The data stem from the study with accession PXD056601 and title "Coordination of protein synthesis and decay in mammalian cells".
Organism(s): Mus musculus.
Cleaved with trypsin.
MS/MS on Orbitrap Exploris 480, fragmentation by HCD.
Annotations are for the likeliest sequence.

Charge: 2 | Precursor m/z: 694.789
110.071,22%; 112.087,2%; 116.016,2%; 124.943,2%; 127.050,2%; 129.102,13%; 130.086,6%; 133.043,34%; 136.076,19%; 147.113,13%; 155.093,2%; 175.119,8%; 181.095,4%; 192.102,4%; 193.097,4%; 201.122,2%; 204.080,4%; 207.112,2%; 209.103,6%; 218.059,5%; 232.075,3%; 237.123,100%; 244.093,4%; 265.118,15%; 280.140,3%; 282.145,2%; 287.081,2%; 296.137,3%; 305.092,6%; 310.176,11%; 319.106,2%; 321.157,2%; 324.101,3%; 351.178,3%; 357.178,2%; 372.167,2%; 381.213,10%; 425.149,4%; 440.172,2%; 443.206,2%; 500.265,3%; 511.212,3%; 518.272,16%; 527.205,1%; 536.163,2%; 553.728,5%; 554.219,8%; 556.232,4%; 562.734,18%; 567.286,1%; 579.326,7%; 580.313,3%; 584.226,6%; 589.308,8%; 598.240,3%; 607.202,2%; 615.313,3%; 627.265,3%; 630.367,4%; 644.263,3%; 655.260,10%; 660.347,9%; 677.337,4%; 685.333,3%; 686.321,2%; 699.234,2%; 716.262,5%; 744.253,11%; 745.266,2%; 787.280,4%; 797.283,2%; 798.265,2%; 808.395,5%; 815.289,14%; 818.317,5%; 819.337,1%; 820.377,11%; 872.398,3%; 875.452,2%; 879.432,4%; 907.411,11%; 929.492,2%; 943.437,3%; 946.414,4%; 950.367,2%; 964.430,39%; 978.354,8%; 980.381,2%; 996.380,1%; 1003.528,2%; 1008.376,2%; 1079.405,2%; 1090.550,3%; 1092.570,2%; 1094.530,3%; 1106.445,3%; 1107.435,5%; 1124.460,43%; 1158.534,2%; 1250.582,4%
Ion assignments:
147.113 → y1
310.176 → y2
381.213 → y3
518.272 → y4
589.308 → y5
660.347 → y6
820.377 → y7
907.411 → y8
964.430 → y9
1124.460 → y10
562.734 → y10^2
644.263 → y11^2
265.118 → b2
425.149 → b3
1079.405 → b10
129.102 → y1-18
130.086 → y1-17
500.265 → y4-18
946.414 → y9-18
1106.445 → y10-18
1107.435 → y10-17
553.728 → y10-18^2
554.219 → y10-17^2
237.123 → a2
204.080 → int. C(cam)A-28
209.103 → int. AH
218.059 → int. C(cam)G
232.075 → int. C(cam)A
280.140 → int. AAH
287.081 → int. C(cam)GS-18
305.092 → int. C(cam)GS
319.106 → int. SC(cam)A
324.101 → int. YC(cam)
351.178 → int. AAHA
372.167 → int. HAY
440.172 → int. C(cam)AAH
443.206 → int. AHAY
110.071 → Imm-H
133.043 → Imm-C(cam)
136.076 → Imm-Y
Proposed sequence: TYC(cam)GSC(cam)AAHAYK, probability 0.99
PTMs: carbamidomethylation on C3 and carbamidomethylation on C6
Chemical formula: C58H85N17O19S2
Bond coverage: 11 of 11
Protein match: Protein MEMO1 (Memo1, Q91VH6)
Taxon: Mus musculus
Precursor neutral mass: 1387.563 Da
Termini: one end was not made by the enzyme